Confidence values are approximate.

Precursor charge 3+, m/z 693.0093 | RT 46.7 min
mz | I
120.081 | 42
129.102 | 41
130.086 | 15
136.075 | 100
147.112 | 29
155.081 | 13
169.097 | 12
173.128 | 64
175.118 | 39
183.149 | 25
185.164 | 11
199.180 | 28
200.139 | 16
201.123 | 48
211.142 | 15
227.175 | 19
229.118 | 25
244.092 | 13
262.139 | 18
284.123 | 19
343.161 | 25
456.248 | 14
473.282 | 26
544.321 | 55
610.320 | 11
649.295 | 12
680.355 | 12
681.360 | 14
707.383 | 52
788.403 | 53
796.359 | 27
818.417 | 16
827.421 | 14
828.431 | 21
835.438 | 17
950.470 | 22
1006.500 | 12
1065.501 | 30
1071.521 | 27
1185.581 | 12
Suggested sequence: KFSNGDFPLPADPNSAPFR
How sure: 0.90
Precursor error: -0.2 ppm; Intensity explained: 20%; Bond coverage: 5 of 18; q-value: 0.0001; Neutral mass: 2076.006 Da
Identified fragments:
120.081  Imm-F
175.118  y1+
649.295  b6+
788.403  y7+
796.359  b7+
1006.500  b9+
1071.521  y10+

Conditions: Species sampled: Arabidopsis thaliana. The study examines how Rubisco large subunit (RbcL) in Arabidopsis is processed at its N-terminus by chloroplast aminopeptidases (MetAP1C, AMPP2) and the acetyltransferase GNAT7. It asks how disrupting this pathway affects Rubisco assembly, stimulation and stability. This dataset is a quantitative proteome analysis related to AMPP2. The protein sample was treated with trypsin for digestion. Recorded with HCD fragmentation (instrument: Orbitrap Exploris 480).